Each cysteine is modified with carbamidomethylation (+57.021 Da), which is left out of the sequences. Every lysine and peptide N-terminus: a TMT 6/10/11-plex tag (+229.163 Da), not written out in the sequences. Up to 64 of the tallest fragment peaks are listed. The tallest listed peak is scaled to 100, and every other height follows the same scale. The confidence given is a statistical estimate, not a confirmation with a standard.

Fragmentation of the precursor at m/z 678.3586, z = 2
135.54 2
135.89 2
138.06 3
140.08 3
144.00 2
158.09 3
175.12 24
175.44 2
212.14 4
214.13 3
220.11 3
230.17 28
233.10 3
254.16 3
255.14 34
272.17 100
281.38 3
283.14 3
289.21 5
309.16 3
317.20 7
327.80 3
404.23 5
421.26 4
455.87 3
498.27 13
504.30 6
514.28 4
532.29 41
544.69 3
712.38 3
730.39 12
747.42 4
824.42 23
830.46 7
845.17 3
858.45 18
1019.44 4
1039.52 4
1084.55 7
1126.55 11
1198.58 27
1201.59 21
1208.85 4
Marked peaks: y1-NH3 at 158.09, y1 at 175.12, whole tag at 230.17, y2-H2O at 254.16, y2-NH3 at 255.14, y2 at 272.17, a1 at 289.21, b1 at 317.20, b2 at 404.23, y4 at 498.27, a3 at 504.30, b3-H2O at 514.28, b3 at 532.29, b5-H2O at 712.38, b5 at 730.39, y7 at 824.42, a6 at 830.46, b6 at 858.45, y9 at 1039.52, b8 at 1084.55
Candidates, best first:
1) SSQPTQPEPR [99%]
Modified residues: only the fixed ones
Calculated monoisotopic mass: 1354.7044 Da
Cleavages seen: 7 of 9
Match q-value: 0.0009
Source protein: Sterol regulatory element-binding protein cleavage-activating protein (SCAP, Q12770)
Protein positions: 887-896
Measured neutral mass: 1354.703 Da

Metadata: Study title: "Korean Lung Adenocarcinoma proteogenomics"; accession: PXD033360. The specimen is from Homo sapiens. The sample: material: lung tissue; clinical group: never-smoker lung adenocarcinoma without EGFR or ALK alteration; extract: tryptic peptides, high-pH reversed-phase fraction, global proteome; fraction: 12. Proteins were digested with trypsin. Tandem mass spectra were obtained on Q Exactive by means of HCD fragmentation.